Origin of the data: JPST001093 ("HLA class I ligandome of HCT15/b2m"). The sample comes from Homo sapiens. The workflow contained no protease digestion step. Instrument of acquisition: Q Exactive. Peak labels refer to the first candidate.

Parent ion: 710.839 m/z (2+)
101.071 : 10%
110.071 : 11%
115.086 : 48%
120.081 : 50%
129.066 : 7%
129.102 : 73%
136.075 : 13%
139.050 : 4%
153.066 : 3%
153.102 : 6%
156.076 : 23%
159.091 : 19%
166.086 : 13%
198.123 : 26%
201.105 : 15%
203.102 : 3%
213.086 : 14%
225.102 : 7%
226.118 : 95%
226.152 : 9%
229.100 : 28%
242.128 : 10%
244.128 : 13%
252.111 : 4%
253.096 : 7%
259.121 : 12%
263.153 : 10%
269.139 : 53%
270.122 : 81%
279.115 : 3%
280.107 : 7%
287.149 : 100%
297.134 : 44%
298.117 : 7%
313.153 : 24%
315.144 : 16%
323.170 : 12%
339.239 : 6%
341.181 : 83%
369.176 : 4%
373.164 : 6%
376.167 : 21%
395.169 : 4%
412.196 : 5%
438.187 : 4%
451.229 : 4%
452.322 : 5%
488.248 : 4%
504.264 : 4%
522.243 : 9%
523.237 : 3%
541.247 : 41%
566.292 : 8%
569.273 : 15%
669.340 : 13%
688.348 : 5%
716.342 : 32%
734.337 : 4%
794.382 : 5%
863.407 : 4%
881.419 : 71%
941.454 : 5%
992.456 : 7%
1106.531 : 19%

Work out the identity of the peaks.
{"y1 +F": 166.086, "y2 +F": 313.153, "y4 +PM": 541.247, "y5 +K": 669.340, "y7 +PD": 881.419, "y9 +PQ": 1106.531, "b2 +QW": 315.144, "b3 +P": 412.196, "y4-H2O": 523.237, "y8-NH3": 992.456, "b2-H2O": 297.134, "b2-NH3": 298.117, "b3-NH3": 395.169, "b4-H2O": 522.243, "b7-NH3": 863.407, "a1": 101.071, "a2": 287.149, "int(PQP)": 323.170, "int(PDK)": 341.181, "int(PMF)": 376.167, "int(KPMF)": 504.264, "int(PQPDK)": 566.292, "int(PDKPM)": 569.273, "int(PDKPMF)": 716.342, "imm(F)": 120.081, "imm(W)": 159.091}

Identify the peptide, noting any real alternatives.
QWPQPDKPMFF
Certainty: very high
Close rivals: none

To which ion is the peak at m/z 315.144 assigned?
Peak at m/z 315.144, assigned b2: the first 2 residues (QW), charge 1+.